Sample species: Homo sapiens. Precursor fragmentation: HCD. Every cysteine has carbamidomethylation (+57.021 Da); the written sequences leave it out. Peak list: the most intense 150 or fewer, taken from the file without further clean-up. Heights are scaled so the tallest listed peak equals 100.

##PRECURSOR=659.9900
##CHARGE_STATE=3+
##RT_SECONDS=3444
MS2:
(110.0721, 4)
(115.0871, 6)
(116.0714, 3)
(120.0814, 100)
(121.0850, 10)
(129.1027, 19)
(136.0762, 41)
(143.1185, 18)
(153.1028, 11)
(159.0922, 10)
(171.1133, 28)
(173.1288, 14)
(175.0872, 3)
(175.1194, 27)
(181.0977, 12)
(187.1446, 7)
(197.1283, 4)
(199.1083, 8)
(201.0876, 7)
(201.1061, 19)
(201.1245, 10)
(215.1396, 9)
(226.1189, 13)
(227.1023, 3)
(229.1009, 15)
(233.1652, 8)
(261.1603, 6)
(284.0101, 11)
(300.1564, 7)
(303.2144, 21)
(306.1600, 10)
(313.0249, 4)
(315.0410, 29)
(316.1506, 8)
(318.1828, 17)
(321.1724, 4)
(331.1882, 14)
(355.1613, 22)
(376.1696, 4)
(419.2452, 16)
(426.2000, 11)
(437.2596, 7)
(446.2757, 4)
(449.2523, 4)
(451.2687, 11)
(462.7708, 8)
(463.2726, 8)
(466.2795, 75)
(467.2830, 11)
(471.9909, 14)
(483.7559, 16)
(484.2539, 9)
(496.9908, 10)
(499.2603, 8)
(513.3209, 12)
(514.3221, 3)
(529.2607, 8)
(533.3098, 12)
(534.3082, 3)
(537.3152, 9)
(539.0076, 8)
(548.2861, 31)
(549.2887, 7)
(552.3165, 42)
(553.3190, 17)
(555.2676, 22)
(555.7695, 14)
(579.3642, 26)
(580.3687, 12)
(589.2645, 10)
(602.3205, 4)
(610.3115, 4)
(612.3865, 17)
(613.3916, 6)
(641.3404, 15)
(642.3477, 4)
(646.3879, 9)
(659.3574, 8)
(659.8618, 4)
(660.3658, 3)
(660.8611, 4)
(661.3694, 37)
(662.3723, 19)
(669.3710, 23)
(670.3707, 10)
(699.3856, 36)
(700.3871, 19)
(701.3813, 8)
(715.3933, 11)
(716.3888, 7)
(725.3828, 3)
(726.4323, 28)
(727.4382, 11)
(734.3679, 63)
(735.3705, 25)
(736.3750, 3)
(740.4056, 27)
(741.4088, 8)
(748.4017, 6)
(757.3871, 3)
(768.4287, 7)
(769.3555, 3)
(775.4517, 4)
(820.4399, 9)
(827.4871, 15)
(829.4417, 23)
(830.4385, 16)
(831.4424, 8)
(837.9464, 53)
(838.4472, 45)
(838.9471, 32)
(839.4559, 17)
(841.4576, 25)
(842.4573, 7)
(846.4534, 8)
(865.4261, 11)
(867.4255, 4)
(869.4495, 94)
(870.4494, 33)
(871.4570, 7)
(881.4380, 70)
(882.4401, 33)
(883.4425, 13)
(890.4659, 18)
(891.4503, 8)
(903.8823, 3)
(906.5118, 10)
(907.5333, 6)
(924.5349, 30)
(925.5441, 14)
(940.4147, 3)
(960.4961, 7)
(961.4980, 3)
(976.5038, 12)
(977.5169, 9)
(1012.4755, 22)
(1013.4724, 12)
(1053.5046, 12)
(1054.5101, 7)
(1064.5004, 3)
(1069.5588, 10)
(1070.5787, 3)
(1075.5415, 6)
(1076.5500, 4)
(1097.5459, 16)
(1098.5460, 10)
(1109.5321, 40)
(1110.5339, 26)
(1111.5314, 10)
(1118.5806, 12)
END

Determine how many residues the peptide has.
16 residues.

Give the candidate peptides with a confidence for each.
* GLVRQDAEPMFWEIMR, high, 90%

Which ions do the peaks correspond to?
175.1194 y1 | 306.1600 y2 | 419.2452 y3 | 548.2861 y4 | 734.3679 y5 | 881.4380 y6 | 1012.4755 y7 | 1109.5321 y8 | 555.2676 y8 2+ | 171.1133 b2 | 669.3710 b6 | 740.4056 b7 | 869.4495 b8 | 483.7559 b9 2+ | 1097.5459 b10 | 153.1028 b2-H2O | 537.3152 b5-NH3 | 143.1185 a2 | 841.4576 a8 | 376.1696 int PMF | 499.2603 int VRQD | 120.0814 F immonium | 159.0922 W immonium | 121.0850 F immonium 13C | 484.2539 b9 2+ 13C | 549.2887 y4 13C | 555.7695 y8 2+ 13C | 670.3707 b6 13C | 735.3705 y5 13C | 736.3750 y5 13C2 | 741.4088 b7 13C | 842.4573 a8 13C | 870.4494 b8 13C | 871.4570 b8 13C2 | 882.4401 y6 13C | 883.4425 y6 13C2 | 1013.4724 y7 13C | 1098.5460 b10 13C | 1110.5339 y8 13C | 1111.5314 y8 13C2

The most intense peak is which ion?
The annotation at m/z 120.0814 is F immonium, which stands for the immonium ion of phenylalanine.